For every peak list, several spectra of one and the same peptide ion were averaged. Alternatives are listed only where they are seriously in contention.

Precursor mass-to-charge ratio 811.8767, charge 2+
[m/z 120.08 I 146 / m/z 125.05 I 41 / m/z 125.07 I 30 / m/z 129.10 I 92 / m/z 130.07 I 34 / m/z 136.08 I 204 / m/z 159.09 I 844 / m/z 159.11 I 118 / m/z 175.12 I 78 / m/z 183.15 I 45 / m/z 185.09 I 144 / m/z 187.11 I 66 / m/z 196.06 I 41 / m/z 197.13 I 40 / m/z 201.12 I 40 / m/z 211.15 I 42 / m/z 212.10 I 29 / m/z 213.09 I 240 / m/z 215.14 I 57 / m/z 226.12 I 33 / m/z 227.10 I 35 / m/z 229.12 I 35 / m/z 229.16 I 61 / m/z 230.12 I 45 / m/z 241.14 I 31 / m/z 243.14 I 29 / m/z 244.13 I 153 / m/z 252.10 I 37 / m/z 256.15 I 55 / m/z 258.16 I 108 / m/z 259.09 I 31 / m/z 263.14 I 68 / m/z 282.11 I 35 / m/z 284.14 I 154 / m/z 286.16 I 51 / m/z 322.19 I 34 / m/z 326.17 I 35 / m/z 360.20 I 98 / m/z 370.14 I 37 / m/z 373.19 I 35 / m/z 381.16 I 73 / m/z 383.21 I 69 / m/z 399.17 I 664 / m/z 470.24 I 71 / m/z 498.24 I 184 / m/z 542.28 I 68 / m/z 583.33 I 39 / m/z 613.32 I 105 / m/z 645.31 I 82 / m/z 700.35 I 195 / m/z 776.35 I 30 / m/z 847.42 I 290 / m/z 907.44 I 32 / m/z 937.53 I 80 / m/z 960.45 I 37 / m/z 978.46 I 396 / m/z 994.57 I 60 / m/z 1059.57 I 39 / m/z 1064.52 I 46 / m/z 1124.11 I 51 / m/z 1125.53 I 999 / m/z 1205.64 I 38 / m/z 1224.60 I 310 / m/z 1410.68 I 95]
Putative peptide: DPWVFMFSAGYRF
Estimated confidence: 99%
Next best: -
Modified residues: none
Elemental formula: C80H103N17O18S
Monoisotopic mass: 1621.7388 Da
Share of listed intensity explained: 73%
Bond coverage: 8 of 12
From protein: Outer membrane protein W (ompW, P0A915)
Peak annotations: 1125.53 -> y9, 159.09 -> W immonium, 399.17 -> b3, 978.46 -> y8, 1224.60 -> y10, 847.42 -> y7, 213.09 -> b2, 136.08 -> Y immonium, 700.35 -> y6, 498.24 -> b4, 284.14 -> int. PW, 120.08 -> F immonium, 185.09 -> a2, 258.16 -> int. WV-CO, 1410.68 -> y11, 645.31 -> b5, 381.16 -> b3-H2O, 470.24 -> a4, 383.21 -> int. PWV, 542.28 -> y4, 256.15 -> int. PW-CO, 286.16 -> int. WV, 960.45 -> y8-H2O, 322.19 -> y2, 776.35 -> b6

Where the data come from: organism=Escherichia coli. These are HCD spectra.